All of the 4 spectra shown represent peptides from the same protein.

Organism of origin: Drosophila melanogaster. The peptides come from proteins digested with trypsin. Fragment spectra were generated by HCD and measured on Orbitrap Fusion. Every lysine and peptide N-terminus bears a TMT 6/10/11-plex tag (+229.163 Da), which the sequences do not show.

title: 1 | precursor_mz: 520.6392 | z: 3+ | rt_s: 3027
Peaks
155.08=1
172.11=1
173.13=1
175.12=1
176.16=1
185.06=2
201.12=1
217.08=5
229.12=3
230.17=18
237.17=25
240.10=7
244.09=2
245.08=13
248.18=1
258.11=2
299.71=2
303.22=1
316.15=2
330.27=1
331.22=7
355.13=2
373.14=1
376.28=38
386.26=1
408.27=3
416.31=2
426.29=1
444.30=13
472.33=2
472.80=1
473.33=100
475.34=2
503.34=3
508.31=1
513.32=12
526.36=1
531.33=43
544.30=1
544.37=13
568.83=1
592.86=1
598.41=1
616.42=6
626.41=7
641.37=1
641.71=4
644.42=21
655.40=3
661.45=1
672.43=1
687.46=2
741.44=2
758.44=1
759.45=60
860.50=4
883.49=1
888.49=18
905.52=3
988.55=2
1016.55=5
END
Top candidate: TLSIDEQAPK, 99%
Peak labels:
473.33: y2
759.45: b5
531.33: b3
376.28: y1
237.17: y2++
644.42: b4
230.17: whole tag
888.49: b6
245.08: int DE
544.37: y3
444.30: b2
513.32: b3-H2O
626.41: b4-H2O
331.22: b1
240.10: int EQ-H2O
616.42: a4
217.08: int DE-CO
1016.55: b7
860.50: a6
229.12: int ID
655.40: y4-NH3
503.34: a3
416.31: a2
355.13: int DEQ-H2O
258.11: int EQ
988.55: a7
741.44: b5-H2O
316.15: int SID
672.43: y4
373.14: int DEQ
303.22: a1
201.12: int LS
526.36: y3-H2O
173.13: int LS-CO
426.29: b2-H2O

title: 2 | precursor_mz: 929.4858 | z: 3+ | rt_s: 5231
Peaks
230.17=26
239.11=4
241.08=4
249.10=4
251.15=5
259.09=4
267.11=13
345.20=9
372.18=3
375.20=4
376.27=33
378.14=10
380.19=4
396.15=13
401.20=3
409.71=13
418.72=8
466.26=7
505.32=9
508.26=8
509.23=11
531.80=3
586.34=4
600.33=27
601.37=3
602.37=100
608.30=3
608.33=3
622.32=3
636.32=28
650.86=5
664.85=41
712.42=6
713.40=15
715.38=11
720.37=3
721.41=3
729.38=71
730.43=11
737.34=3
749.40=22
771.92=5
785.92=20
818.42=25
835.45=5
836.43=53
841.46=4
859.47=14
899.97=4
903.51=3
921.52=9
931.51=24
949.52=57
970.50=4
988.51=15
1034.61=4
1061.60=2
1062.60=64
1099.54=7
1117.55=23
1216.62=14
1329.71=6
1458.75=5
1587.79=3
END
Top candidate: DYQISIIHEELVEEEQPEK, 99%
Peak labels:
602.37: y3
729.38: b10++
1062.60: b7
949.52: b6
836.43: b5
664.85: b9++
376.27: y1
636.32: b3
600.33: b8++
230.17: whole tag
818.42: b5-H2O
931.51: b6-H2O
1117.55: y7
749.40: b4
785.92: b11++
988.51: y6
713.40: y4-NH3
859.47: y5
1216.62: y8
396.15: int HEE
267.11: int HE
730.43: y4
509.23: int IHEE
378.14: int HEE-H2O
345.20: b1
921.52: a6
505.32: y2
508.26: b2
1099.54: y7-H2O
712.42: y4-H2O
1329.71: y9
251.15: int IH
1458.75: y10
835.45: b12++
249.10: int HE-H2O
259.09: int EE
380.19: int IHE
841.46: y5-H2O
1034.61: a7
970.50: y6-H2O
899.97: b13++
241.08: int EE-H2O
239.11: int HE-CO
721.41: a4
720.37: b10-H2O++
1587.79: y11
372.18: int EEL
608.33: a3

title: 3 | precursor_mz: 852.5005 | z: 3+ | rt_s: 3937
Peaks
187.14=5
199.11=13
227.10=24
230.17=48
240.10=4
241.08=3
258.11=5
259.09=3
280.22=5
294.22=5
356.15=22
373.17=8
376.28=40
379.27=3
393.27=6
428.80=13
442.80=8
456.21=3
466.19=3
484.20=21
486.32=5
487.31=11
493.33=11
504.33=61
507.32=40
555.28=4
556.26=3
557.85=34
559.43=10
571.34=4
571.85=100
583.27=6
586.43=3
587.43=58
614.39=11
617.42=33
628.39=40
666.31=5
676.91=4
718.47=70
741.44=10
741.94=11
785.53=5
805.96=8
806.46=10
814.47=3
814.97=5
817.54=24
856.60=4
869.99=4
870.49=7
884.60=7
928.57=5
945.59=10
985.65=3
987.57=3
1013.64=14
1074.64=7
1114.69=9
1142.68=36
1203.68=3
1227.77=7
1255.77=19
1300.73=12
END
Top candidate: KPTVEELPEEQVTIQK, 99%
Peak labels:
571.85: b6++
718.47: y4
504.33: y2
587.43: b1
230.17: whole tag
628.39: b7++
376.28: y1
507.32: b5++
1142.68: b6
617.42: y3
817.54: y5
227.10: int PE
356.15: int PEE
484.20: int PEEQ
1255.77: b7
1013.64: b5
199.11: int PT
1300.73: y9
487.31: y2-NH3
741.94: b9++ M+1
806.46: b10++ M+1
559.43: a1
945.59: y6
741.44: b9++
1114.69: a6
805.96: b10++
442.80: b4++
870.49: b11++ M+1
1227.77: a7
884.60: b4
1074.64: y7
393.27: b3++
583.27: int PEEQV
258.11: int EQ
294.22: b1++
785.53: b3
928.57: y6-NH3
486.32: y2-H2O
676.91: b8++
240.10: int EQ-H2O
869.99: b11++
856.60: a4
1203.68: y8
556.26: int PTVEE
241.08: int EE-H2O
259.09: int EE
985.65: a5

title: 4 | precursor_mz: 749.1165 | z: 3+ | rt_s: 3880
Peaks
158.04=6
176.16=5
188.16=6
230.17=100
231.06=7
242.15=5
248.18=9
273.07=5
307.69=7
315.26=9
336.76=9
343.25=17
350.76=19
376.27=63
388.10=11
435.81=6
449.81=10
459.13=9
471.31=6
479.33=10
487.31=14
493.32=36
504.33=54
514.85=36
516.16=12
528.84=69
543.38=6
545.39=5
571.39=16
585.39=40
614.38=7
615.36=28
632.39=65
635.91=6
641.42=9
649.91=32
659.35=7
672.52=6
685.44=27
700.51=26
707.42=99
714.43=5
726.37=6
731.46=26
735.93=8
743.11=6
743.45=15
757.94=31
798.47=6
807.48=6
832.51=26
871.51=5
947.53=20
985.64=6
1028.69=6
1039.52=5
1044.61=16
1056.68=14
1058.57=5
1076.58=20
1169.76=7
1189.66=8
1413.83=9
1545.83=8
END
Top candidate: LKPTSAIEDTVQQK, 99%
Peak labels:
230.17: whole tag
707.42: b9++
528.84: b6++
632.39: y3
376.27: y1
504.33: y2
585.39: b7++
493.32: b5++
649.91: b8++
757.94: b10++
615.36: y3-NH3
731.46: y4
700.51: b2
832.51: y5
1076.58: y7
947.53: y6
350.76: b2++
343.25: b1
743.45: prec-NH3+++
1056.68: b6
487.31: y2-NH3
449.81: b4++
1413.83: b9
315.26: a1
1189.66: y8
1545.83: y12
614.38: y3-H2O
1169.76: b7
743.11: prec-H2O+++
1028.69: a6
985.64: b5
798.47: b11-H2O++
672.52: a2
807.48: b11++
871.51: b12++
1058.57: y7-H2O
714.43: y4-NH3

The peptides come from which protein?
Titin (sls, Q9I7U4).